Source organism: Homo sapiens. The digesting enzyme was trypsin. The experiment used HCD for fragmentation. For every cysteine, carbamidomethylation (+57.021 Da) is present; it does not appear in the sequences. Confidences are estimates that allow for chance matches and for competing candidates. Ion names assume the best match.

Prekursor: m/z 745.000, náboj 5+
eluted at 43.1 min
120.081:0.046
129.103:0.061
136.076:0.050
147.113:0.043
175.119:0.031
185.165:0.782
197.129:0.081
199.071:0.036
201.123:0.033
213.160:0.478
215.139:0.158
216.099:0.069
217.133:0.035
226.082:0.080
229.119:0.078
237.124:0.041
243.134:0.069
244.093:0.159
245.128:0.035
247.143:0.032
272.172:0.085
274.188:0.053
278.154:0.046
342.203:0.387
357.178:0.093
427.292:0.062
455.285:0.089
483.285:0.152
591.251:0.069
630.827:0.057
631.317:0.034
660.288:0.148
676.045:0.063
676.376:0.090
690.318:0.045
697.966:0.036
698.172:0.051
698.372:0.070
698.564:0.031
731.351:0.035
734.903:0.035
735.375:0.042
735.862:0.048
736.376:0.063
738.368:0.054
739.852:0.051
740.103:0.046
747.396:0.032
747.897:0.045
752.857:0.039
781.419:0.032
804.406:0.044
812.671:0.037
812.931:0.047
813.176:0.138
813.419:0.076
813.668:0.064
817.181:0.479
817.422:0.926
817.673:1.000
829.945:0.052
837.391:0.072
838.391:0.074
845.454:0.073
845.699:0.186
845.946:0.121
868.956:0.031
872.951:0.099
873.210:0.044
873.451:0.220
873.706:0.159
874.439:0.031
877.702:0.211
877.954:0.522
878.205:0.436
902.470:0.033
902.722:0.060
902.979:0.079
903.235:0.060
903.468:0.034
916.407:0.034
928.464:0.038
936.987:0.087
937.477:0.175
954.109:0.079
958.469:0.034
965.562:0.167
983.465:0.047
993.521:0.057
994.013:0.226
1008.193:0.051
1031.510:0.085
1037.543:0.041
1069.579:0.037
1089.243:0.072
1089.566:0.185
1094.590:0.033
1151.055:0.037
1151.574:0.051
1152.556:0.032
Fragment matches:
imm. F 120.081
y1-H2O 129.103
imm. Y 136.076
y1 147.113
a2 185.165
b2 213.160
y2 278.154
b3 342.203
a4 427.292
b4 455.285
y8^2 483.285
y13^2 747.396
y13^2 M+1 747.897
y14^2 804.406
b21^3 813.419
y16-NH3^2 928.464
y16^2 936.987
y8 965.562
y17^2 993.521
y28^3 1089.243
y9 1094.590
Candidate: IVEIPFNSTNKYQLSIHKNPNTSEPQHLLVMK with an M+1 precursor 70%; else IVEIPFNSTNKYQLSIHKN[+0.9840]PNTSEPQHLLVMK 15%
Precursor neutral mass: 3719.964 Da (M+1 peak)